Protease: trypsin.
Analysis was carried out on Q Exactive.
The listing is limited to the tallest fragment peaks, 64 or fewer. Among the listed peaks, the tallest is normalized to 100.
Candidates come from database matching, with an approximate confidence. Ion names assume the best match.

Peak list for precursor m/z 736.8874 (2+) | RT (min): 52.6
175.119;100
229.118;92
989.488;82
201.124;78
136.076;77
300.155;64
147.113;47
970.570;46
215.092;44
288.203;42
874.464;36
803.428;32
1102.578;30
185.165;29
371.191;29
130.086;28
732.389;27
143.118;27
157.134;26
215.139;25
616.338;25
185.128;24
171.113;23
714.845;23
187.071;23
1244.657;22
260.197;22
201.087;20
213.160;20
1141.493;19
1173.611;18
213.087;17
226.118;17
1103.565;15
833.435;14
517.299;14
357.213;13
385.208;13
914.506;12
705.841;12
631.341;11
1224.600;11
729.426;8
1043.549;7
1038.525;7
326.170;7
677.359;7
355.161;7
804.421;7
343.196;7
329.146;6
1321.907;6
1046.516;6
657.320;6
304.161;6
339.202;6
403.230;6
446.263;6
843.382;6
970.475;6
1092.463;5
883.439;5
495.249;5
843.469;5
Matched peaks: [(229.118, "b2"), (989.488, "y10"), (201.124, "a2"), (300.155, "b3"), (147.113, "y1"), (874.464, "y9"), (803.428, "y8"), (1102.578, "y11"), (371.191, "b4"), (130.086, "y1-NH3"), (732.389, "y7"), (157.134, "int AL-CO"), (185.128, "int AL"), (187.071, "int N[Deamidated]A"), (1244.657, "y13"), (260.197, "y2"), (201.087, "int EA"), (1173.611, "y12"), (517.299, "y5"), (357.213, "y3-H2O"), (385.208, "int EAAL"), (631.341, "y6"), (343.196, "a4"), (446.263, "y4"), (495.249, "y10^2")]
ID: VEAALN[Deamidated]AATNAADLK
Probability correct: 99%
Formula: C62H105N17O24
Monoisotopic mass: 1471.7518 Da
Cleavages seen: 12 of 14
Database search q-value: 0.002
Neutral mass: 1471.760 Da
Residues whose order the peaks leave open: V1-E2, A12-D13